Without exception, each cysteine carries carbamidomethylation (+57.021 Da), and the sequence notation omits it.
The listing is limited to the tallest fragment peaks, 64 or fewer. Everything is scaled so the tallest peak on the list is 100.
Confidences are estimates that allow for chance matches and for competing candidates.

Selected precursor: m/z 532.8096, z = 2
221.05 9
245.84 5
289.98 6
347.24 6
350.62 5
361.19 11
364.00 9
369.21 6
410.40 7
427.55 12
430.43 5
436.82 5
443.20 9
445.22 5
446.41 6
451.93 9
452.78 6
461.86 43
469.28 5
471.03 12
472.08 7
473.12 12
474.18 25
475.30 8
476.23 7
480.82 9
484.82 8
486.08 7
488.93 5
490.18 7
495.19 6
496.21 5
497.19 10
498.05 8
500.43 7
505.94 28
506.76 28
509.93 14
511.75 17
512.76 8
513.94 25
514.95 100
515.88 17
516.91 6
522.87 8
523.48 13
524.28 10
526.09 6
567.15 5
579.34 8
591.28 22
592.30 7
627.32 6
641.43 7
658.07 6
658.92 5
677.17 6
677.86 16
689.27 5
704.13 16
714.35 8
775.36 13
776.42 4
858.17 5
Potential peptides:
* AAFALPTFVK: 99%
Modified residues: none; Molecular formula: C53H81N11O12; Theoretical neutral mass: 1063.6066 Da; Error: -1.8 ppm; Matched intensity: 20%; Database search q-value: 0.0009; Residues whose order the peaks leave open: P6-K10
Labelled peaks: 591.28 (y5); 775.36 (y7); 461.86 (y8++); 497.19 (y9++); 289.98 (b3); 361.19 (b4); 474.18 (b5); 475.30 (b5 13C); 592.30 (y5 13C); 776.42 (y7 13C)

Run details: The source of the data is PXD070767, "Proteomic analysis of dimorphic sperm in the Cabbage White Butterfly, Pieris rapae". In terms of species, the sample is from Pieris rapae rapae. Experimental condition: health: wild-caught adult male. Cleaved with trypsin. Instrument: Orbitrap Fusion Lumos, CID. Fragment m/z values are accurate only to about 0.5.